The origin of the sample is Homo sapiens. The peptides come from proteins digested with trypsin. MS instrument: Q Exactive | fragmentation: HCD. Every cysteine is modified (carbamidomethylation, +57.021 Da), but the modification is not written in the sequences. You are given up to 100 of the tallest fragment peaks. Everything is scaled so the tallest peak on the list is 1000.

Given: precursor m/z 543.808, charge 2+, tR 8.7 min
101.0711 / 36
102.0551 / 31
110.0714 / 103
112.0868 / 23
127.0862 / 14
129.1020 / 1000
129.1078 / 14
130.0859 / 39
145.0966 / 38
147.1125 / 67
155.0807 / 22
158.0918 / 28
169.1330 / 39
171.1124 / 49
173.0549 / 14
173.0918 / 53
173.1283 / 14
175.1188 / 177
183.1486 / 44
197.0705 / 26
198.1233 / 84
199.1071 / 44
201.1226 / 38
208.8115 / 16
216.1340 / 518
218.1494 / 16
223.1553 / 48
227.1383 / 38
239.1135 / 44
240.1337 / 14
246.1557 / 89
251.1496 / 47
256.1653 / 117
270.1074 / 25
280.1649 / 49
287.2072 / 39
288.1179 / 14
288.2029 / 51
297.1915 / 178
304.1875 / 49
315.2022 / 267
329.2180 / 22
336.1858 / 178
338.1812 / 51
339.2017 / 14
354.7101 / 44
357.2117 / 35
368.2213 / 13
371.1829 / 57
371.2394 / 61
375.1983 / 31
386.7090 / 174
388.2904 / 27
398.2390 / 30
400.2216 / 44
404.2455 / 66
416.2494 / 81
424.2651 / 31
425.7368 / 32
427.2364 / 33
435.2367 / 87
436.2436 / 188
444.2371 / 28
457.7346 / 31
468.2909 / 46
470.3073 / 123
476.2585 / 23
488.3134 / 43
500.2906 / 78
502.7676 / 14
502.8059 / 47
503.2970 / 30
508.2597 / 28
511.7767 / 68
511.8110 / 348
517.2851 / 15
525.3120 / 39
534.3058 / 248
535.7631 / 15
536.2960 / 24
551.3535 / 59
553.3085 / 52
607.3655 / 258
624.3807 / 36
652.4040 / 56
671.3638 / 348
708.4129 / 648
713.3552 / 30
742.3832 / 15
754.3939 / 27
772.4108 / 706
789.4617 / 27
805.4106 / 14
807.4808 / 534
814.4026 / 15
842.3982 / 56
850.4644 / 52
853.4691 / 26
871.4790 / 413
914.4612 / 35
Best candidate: SKVTHVM[+15.9949]IR
Assignment confidence: 0.99
Could also be: none found
Calculated mass: 1085.6015 Da; Bond coverage: 8 of 8; Source protein: Tyrosine-protein phosphatase non-receptor type 11 (PTPN11, Q06124); Species: Homo sapiens; Measured neutral mass: 1085.601 Da
What each peak is: immonium H (110.07); immonium R-NH3 (112.09); y1-NH3 (158.09); internal VT-CO (173.13); y1 (175.12); b2-H2O (198.12); b2-NH3 (199.11); internal VT (201.12); b2 (216.13); internal TH (239.11); a3 (287.21); y2 (288.20); b3-H2O (297.19); y5-CH4SO++ (304.19); b3 (315.20); internal KVT (329.22); y5++ (336.19); internal VTH (338.18); y6-CH4SO++ (354.71); y3-CH4SO (371.24); y6++ (386.71); b4-H2O (398.24); y7-CH4SO++ (404.25); b4 (416.25); y7-H2O++ (427.24); y3 (435.24); y7++ (436.24); y8-CH4SO++ (468.29); y4-CH4SO (470.31); y8++ (500.29); prec-CH4SO++ (511.81); a5 (525.31); y4 (534.31); b5 (553.31); y5-CH4SO (607.37); y5 (671.36); y6-CH4SO (708.41); y6-H2O (754.39); y6 (772.41); y7-CH4SO (807.48); y7-H2O (853.47); y7 (871.48)